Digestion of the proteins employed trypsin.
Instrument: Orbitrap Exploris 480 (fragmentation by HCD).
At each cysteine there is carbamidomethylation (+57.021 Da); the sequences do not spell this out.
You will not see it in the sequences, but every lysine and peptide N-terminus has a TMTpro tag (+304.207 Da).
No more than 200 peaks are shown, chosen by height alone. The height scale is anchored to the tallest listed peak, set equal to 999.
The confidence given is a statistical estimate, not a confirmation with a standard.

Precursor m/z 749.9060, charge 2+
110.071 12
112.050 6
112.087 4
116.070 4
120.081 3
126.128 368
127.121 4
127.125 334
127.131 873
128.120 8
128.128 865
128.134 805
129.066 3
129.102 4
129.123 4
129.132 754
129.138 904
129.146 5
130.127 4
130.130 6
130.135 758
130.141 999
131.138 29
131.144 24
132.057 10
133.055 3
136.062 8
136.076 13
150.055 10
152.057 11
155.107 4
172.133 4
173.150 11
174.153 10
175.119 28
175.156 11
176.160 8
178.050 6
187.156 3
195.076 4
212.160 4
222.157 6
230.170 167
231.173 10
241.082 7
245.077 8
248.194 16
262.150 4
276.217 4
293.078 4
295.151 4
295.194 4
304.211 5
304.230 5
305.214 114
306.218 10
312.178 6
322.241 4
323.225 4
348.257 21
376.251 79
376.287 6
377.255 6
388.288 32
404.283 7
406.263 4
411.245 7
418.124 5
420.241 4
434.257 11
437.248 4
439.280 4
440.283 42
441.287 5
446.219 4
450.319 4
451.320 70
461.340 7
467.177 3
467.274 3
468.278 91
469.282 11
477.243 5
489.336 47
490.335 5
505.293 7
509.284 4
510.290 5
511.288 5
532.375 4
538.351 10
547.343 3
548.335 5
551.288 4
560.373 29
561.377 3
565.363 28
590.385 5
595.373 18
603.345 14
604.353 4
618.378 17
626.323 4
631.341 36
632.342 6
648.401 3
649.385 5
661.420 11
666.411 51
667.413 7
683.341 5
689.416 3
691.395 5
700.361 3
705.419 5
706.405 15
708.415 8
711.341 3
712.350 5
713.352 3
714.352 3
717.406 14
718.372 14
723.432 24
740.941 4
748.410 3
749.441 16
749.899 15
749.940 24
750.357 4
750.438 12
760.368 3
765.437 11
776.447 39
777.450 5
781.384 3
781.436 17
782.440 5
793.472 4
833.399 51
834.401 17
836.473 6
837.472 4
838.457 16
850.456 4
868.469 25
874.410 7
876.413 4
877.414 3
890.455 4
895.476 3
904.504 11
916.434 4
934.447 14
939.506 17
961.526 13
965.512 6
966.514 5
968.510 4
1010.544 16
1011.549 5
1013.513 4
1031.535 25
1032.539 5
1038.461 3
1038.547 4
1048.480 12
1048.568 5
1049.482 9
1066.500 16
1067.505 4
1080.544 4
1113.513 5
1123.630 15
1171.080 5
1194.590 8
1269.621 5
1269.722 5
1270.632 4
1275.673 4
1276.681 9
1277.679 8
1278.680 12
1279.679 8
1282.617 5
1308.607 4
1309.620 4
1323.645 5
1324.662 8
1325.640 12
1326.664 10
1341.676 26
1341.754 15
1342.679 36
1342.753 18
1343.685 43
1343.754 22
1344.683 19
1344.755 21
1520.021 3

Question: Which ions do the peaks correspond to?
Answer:
ion	m/z
tag reporter	126.128
tag reporter	127.121
tag reporter	127.125
tag reporter	127.131
tag reporter	128.128
tag reporter	128.134
tag reporter	129.132
tag reporter	129.138
tag reporter	130.130
tag reporter	130.135
tag reporter	130.141
tag reporter	131.138
tag reporter	131.144
imm Y	136.076
tag ion	305.214
tag ion M+1	306.218
a1	440.283
a1 M+1	441.287
y1	451.320
internal YSDT	467.177
b1	468.278
b1 M+1	469.282
y2-NH3	548.335
y2	565.363
a2	603.345
a2 M+1	604.353
b2	631.341
b2 M+1	632.342
y3-H2O	648.401
y3-NH3	649.385
y3	666.411
y3 M+1	667.413
b3-H2O	700.361
b3	718.372
prec++	749.899
y4	781.436
y4 M+1	782.440
b4	833.399
b4 M+1	834.401
y5-H2O	850.456
y5	868.469
b5-H2O	916.434
b5	934.447
y6-H2O	1013.513
y6	1031.535
y6 M+1	1032.539
b6	1048.480
b6 M+1	1049.482

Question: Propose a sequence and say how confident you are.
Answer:
  YYSDTNK (prob. 0.99)

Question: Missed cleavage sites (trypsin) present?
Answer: None present.

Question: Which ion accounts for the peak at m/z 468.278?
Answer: Peak at m/z 468.278, assigned b1: the first residue (Y), charge 1+.